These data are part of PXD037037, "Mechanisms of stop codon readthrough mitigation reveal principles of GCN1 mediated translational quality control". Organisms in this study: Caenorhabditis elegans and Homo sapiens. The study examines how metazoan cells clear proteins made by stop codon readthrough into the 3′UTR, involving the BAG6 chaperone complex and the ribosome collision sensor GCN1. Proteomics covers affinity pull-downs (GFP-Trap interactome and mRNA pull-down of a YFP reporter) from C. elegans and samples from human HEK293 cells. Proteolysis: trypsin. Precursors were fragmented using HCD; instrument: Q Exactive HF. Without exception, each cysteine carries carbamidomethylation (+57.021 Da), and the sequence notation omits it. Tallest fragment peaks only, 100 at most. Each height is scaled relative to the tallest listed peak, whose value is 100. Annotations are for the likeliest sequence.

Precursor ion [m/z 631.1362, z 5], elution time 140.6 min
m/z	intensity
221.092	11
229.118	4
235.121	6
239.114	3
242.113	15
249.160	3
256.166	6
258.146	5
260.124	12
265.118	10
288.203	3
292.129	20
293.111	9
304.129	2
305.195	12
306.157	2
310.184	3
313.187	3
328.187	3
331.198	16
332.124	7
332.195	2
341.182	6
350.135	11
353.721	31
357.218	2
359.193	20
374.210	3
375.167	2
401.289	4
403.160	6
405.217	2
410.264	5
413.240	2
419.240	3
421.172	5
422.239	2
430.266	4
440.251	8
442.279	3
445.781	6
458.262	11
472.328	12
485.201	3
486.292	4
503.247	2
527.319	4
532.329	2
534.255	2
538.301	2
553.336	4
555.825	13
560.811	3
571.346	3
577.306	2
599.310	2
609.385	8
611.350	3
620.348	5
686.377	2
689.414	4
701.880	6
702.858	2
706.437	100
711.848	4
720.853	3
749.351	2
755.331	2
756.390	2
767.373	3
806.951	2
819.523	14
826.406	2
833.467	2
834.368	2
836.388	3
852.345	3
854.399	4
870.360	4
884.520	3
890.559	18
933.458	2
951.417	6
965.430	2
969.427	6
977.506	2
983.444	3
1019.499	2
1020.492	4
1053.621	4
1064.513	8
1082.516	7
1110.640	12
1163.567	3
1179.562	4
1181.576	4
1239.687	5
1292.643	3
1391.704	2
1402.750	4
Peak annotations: 221.092: GY internal, 229.118: LD internal, 235.121: PH internal, 239.114: TH internal, 242.113: b(3)-H2O, 256.166: GVV internal, 258.146: TGV internal, 260.124: b(3), 288.203: y(2), 292.129: GYA internal, 305.195: y(5)++, 306.157: PHA internal, 328.187: VLD internal, 331.198: a(4), 332.124: YEG-H2O internal, 341.182: b(4)-H2O, 350.135: YEG internal, 353.721: y(6)++, 359.193: b(4), 374.210: PIY internal, 401.289: y(3), 405.217: GYAL internal, 410.264: y(7)++, 419.240: ALPH internal, 421.172: EGYA internal, 430.266: a(5), 440.251: b(5)-H2O, 445.781: y(8)++, 458.262: b(5), 472.328: y(4), 503.247: PIYE internal, 527.319: y(9)++, 538.301: y(14)+++, 553.336: b(6)-H2O, 555.825: y(10)++, 571.346: b(6), 609.385: y(5), 620.348: y(11)++, 686.377: b(7), 689.414: y(6)-NH3, 701.880: y(12)++, 706.437: y(6), 711.848: b(15)-H2O++, 720.853: b(15)++, 806.951: y(14)++, 819.523: y(7), 890.559: y(8), 1053.621: y(9), 1110.640: y(10), 1239.687: y(11), 1402.750: y(12)
Top hit: TTGVVLDSGDGVTHTVPIYEGYALPHAILR
Conf.: almost certain, 99%
Elemental formula: C142H223N37O44
Theoretical neutral mass: 3150.6350 Da
Precursor mass error: +3.1 ppm
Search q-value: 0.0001
Precursor neutral mass: 3150.645 Da